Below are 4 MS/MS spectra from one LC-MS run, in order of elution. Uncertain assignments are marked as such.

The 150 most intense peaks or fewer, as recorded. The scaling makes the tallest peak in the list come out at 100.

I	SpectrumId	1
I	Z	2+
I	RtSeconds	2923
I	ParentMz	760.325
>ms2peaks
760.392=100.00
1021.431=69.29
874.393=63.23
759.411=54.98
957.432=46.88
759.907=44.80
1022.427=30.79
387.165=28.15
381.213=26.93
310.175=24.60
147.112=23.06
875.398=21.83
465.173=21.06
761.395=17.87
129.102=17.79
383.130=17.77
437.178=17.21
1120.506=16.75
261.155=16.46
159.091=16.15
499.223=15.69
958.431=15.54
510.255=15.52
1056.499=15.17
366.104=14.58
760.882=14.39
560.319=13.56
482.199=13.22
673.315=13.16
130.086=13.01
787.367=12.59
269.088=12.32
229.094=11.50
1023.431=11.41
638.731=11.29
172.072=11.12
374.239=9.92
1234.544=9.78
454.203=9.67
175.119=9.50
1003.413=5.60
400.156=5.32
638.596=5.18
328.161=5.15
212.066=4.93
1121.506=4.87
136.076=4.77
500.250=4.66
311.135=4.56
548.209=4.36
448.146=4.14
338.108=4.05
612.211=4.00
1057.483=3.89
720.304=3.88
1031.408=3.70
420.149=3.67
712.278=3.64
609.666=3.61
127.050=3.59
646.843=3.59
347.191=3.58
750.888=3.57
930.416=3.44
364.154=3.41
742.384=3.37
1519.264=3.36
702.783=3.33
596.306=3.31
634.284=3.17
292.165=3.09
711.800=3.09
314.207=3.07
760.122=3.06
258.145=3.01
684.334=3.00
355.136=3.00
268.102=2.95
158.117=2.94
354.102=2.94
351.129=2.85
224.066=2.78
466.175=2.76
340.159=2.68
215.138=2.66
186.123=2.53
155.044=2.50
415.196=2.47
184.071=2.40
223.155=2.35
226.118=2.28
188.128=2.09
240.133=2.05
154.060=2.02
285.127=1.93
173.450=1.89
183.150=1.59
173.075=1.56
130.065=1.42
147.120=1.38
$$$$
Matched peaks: 129.102 is y1-H2O; 130.086 is y1-NH3; 136.076 is imm(Y); 147.112 is y1; 154.060 is b2-H2O; 155.044 is b2-NH3; 172.072 is b2; 173.075 is b2 M+1; 229.094 is NN internal; 268.102 is b3-H2O; 269.088 is b3-NH3; 292.165 is y2-H2O; 310.175 is y2; 328.161 is NNV internal; 381.213 is y3; 383.130 is b4-NH3; 400.156 is b4; 482.199 is b5-NH3; 499.223 is b5; 510.255 is y4; 673.315 is y5; 787.367 is y6; 874.393 is y7; 875.398 is y7 M+1; 957.432 is y8-CH4SO; 958.431 is y8-CH4SO M+1; 1003.413 is y8-H2O; 1021.431 is y8; 1022.427 is y8 M+1; 1023.431 is y8 M+2; 1056.499 is y9-CH4SO; 1120.506 is y9; 1121.506 is y9 M+1; 1234.544 is y10
Assignment: GNNNVM[+15.9949]SNYEAYK (99%)
Monoisotopic mass: 1518.6409 Da | Backbone bonds with an ion: 11 of 12 | From protein: ATP-dependent RNA helicase DDX42 (DDX42, Q86XP3)

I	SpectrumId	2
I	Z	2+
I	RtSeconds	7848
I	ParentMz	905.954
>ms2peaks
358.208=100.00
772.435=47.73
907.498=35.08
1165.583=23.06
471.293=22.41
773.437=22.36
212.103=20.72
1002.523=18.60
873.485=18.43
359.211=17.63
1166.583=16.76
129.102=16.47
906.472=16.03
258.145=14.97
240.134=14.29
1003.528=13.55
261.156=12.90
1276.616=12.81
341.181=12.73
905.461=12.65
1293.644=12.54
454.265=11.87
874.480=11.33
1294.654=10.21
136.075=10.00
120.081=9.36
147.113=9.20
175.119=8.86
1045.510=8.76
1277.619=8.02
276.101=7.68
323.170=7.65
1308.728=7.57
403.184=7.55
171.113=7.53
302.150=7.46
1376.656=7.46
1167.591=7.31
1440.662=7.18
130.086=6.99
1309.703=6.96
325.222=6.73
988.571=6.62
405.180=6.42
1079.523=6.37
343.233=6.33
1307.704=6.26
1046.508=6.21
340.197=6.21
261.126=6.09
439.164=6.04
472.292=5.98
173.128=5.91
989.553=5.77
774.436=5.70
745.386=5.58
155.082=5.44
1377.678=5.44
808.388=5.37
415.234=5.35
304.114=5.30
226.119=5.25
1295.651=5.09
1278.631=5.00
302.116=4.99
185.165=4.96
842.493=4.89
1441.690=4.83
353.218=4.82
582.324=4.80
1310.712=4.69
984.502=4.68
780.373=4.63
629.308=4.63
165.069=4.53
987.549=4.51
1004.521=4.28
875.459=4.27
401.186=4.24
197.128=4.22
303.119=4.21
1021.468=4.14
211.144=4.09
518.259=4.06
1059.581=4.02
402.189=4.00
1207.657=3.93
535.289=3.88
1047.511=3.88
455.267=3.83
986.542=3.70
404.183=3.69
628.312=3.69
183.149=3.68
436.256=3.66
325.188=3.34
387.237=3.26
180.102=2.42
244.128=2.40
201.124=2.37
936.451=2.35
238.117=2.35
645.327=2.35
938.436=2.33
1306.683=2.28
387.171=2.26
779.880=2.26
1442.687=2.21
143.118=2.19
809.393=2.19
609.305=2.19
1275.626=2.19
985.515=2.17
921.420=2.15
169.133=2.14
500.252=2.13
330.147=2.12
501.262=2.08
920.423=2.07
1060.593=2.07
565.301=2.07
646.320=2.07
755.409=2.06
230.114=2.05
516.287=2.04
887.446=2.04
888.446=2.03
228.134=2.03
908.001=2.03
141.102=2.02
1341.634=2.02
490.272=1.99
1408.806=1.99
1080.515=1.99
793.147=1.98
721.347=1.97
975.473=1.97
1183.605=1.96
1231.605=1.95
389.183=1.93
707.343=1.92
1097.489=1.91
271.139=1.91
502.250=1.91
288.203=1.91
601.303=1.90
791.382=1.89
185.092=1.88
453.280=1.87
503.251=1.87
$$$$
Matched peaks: 120.081 is imm(F); 129.102 is y1-H2O; 130.086 is y1-NH3; 136.075 is imm(Y); 143.118 is a2; 147.113 is y1; 155.082 is PG internal; 171.113 is b2; 173.128 is SL-CO internal; 183.149 is LP-CO internal; 201.124 is SL internal; 211.144 is LP internal; 212.103 is PN internal; 240.134 is b3-H2O; 244.128 is y2-NH3; 258.145 is b3; 261.126 is LM[+15.9949] internal; 261.156 is y2; 276.101 is M[+15.9949]Q internal; 302.150 is PGF internal; 325.188 is LPN internal; 340.197 is y3-H2O; 341.181 is y3-NH3; 353.218 is b4-H2O; 358.208 is y3; 359.211 is y3 M+1; 389.183 is LM[+15.9949]Q internal; 405.180 is GSLM[+15.9949] internal; 415.234 is PGFL internal; 439.164 is M[+15.9949]QY internal; 453.280 is y4-H2O; 454.265 is y4-NH3; 455.267 is y4-NH3 M+1; 471.293 is y4; 472.292 is y4 M+1; 490.272 is a5; 500.252 is b5-H2O; 518.259 is b5; 582.324 is b6-CH4SO; 628.312 is b6-H2O; 646.320 is b6; 745.386 is b7-CH4SO; 755.409 is y7-NH3; 772.435 is y7; 773.437 is y7 M+1; 774.436 is y7 M+2; 791.382 is b7-H2O; 873.485 is y8; 920.423 is b8-H2O; 921.420 is b8-H2O M+1; 938.436 is b8; 975.473 is b9-CH4SO; 1002.523 is y9; 1003.528 is y9 M+1; 1021.468 is b9-H2O; 1165.583 is y10; 1166.583 is y10 M+1; 1167.591 is y10 M+2; 1275.626 is y11-H2O; 1276.616 is y11-NH3; 1277.619 is y11-NH3 M+1; 1278.631 is y11-NH3 M+2; 1293.644 is y11; 1294.654 is y11 M+1; 1295.651 is y11 M+2
Assignment: LGSLM[+15.9949]QYETPGFLPNK (99%)
Monoisotopic mass: 1809.8971 Da | Backbone bonds with an ion: 11 of 15 | From protein: Tetratricopeptide repeat protein 13 (TTC13, Q8NBP0)

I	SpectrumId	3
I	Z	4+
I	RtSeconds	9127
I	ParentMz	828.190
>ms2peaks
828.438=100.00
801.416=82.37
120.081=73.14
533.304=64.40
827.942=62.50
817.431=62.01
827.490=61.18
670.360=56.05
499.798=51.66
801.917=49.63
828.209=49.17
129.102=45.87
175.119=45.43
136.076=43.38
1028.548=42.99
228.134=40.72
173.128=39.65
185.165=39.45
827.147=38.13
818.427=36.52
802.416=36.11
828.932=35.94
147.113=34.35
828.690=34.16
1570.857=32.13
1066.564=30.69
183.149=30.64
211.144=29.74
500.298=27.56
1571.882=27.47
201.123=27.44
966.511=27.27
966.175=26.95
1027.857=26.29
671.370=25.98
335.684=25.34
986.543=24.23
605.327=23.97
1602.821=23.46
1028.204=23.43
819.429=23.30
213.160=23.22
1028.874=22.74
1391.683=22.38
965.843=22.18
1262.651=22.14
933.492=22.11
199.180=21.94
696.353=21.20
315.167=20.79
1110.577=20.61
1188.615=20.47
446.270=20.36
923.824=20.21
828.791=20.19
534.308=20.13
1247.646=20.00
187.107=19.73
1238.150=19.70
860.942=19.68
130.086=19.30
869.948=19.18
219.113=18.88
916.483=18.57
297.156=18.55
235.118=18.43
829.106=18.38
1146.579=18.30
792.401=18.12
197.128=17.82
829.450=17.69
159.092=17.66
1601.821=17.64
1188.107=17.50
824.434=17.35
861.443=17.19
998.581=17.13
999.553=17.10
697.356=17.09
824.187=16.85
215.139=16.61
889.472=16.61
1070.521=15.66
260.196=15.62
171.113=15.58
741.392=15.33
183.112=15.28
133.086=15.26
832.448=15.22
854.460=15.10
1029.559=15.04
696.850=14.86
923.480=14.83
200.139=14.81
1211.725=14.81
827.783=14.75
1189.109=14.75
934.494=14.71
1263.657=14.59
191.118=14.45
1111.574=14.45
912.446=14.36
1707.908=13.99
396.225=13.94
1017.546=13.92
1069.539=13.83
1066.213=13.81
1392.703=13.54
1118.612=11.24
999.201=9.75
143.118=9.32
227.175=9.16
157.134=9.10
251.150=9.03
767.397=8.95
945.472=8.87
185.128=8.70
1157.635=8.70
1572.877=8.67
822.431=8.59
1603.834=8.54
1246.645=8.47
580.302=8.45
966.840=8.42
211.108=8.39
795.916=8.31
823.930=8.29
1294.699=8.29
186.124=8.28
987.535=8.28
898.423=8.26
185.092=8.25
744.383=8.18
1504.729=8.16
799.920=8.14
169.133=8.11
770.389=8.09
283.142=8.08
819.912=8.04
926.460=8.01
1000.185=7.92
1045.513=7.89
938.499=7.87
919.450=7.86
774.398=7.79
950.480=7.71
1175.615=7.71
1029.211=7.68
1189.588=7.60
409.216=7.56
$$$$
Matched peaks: 120.081 is imm(F); 157.134 is LA-CO internal; 173.128 is TV-CO internal; 175.119 is y1; 183.112 is TV-H2O internal; 183.149 is PL-CO internal; 185.128 is LA internal; 185.165 is LV-CO internal; 187.107 is SV internal; 200.139 is a2; 201.123 is TV internal; 211.108 is b2-NH3; 211.144 is PL internal; 213.160 is LV internal; 228.134 is b2; 235.118 is HP internal; 297.156 is b3-H2O; 315.167 is b3; 335.684 is y6^2; 396.225 is b4-H2O; 409.216 is y7^2; 446.270 is y4; 533.304 is y5; 534.308 is y5 M+1; 580.302 is y16^3; 670.360 is y6; 696.353 is y13^2; 696.850 is y13^2 M+1; 697.356 is y13^2 M+2; 744.383 is y14-NH3^2; 792.401 is y15-H2O^2; 801.416 is y15^2; 801.917 is y15^2 M+1; 802.416 is y15^2 M+2; 817.431 is y7; 827.942 is prec^4; 854.460 is b15^2; 860.942 is y16-H2O^2; 861.443 is y16-H2O^2 M+1; 869.948 is y16^2; 916.483 is y8; 965.843 is y26^3; 966.175 is y26^3 M+1; 966.511 is y26^3 M+2; 966.840 is y26^3 M+3; 999.553 is y9-H2O; 1017.546 is y9; 1027.857 is y28^3; 1118.612 is y10; 1146.579 is b21^2; 1188.107 is b22-H2O^2; 1188.615 is b22-H2O^2 M+1; 1189.109 is b22-H2O^2 M+2; 1238.150 is b23-NH3^2; 1246.645 is b23^2; 1262.651 is y12; 1263.657 is y12 M+1; 1391.683 is y13; 1570.857 is b14; 1601.821 is y15; 1602.821 is y15 M+1; 1603.834 is y15 M+2; 1707.908 is b15
Assignment: LNSVQSSERPLFLVHPIEGSTTVFHSLASR at M+1 (90%)
Monoisotopic mass: 3307.7313 Da | Backbone bonds with an ion: 15 of 29 | From protein: Fatty acid synthase (FASN, P49327)

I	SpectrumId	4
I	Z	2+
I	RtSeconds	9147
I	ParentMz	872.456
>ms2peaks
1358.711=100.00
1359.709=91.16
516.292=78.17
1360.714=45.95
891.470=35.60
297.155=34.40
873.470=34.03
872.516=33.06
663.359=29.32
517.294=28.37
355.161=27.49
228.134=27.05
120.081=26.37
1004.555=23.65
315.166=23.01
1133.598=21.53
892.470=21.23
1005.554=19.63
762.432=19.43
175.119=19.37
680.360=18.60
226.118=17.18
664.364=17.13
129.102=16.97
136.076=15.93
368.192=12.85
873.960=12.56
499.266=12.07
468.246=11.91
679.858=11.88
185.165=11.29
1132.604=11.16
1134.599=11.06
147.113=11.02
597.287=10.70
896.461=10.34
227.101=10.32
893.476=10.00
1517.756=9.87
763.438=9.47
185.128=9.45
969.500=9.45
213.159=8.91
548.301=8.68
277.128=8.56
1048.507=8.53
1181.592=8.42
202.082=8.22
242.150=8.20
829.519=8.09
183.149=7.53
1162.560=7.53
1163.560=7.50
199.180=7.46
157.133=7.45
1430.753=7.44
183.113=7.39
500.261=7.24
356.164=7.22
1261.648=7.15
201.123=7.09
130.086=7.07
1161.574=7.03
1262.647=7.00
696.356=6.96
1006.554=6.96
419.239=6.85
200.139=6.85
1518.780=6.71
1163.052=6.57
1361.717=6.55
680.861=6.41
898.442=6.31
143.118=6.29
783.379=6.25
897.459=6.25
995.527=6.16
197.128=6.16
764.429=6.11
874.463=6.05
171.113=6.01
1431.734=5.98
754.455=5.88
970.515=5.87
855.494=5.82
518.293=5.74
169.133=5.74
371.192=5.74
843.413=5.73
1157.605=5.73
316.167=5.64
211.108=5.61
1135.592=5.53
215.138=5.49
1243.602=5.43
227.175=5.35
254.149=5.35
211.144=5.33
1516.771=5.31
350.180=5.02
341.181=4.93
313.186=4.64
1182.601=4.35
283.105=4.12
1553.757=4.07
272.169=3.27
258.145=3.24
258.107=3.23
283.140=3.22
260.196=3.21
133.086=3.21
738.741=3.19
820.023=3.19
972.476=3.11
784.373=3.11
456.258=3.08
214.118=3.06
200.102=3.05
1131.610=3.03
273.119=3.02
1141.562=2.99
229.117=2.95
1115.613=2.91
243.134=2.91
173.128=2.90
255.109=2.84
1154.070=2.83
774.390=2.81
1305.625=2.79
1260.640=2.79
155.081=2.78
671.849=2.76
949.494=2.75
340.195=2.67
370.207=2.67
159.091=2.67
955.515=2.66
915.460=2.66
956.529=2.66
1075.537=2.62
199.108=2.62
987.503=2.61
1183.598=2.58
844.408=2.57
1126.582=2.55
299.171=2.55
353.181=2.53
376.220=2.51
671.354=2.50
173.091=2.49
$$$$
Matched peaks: 120.081 is imm(F); 175.119 is y1; 200.139 is a2; 201.123 is EV-CO internal; 202.082 is NS internal; 211.108 is b2-NH3; 215.138 is Q[+0.9840]I-CO internal; 226.118 is PQ internal; 228.134 is b2; 229.117 is EV internal; 243.134 is Q[+0.9840]I internal; 255.109 is NSA-H2O internal; 258.107 is QQ[+0.9840] internal; 273.119 is NSA internal; 297.155 is b3-H2O; 315.166 is b3; 316.167 is b3 M+1; 355.161 is PQQ[+0.9840] internal; 356.164 is PQQ[+0.9840] internal M+1; 368.192 is b4-H2O; 371.192 is QQ[+0.9840]I internal; 419.239 is y3; 468.246 is PQQ[+0.9840]I internal; 499.266 is y4-NH3; 516.292 is y4; 517.294 is y4 M+1; 518.293 is y4 M+2; 597.287 is PQQ[+0.9840]IE internal; 663.359 is y5; 664.364 is y5 M+1; 679.858 is y11^2; 680.360 is y11^2 M+1; 680.861 is y11^2 M+2; 696.356 is PQQ[+0.9840]IEV internal; 762.432 is y6; 763.438 is y6 M+1; 891.470 is y7; 892.470 is y7 M+1; 893.476 is y7 M+2; 1004.555 is y8; 1005.554 is y8 M+1; 1006.554 is y8 M+2; 1133.598 is y9; 1134.599 is y9 M+1; 1261.648 is y10; 1262.647 is y10 M+1; 1358.711 is y11; 1359.709 is y11 M+1; 1360.714 is y11 M+2; 1361.717 is y11 M+3; 1516.771 is y13
Assignment: INSAPQQ[+0.9840]IEVFPPFR (80%); INSAPQ[+0.9840]QIEVFPPFR (20%)
From protein: Nuclear pore membrane glycoprotein 210 (NUP210, Q8TEM1)

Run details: Sample: Homo sapiens. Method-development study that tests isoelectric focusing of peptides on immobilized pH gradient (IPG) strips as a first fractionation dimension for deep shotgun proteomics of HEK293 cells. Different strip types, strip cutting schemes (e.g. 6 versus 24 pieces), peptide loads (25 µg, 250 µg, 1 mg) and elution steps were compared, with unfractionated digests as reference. Conditions of this sample: run type: fraction series; strain: HEK293; material: cells; dose: 250 µg peptide; fraction: 05. The peptides result from digestion with trypsin. The fragments were produced by HCD.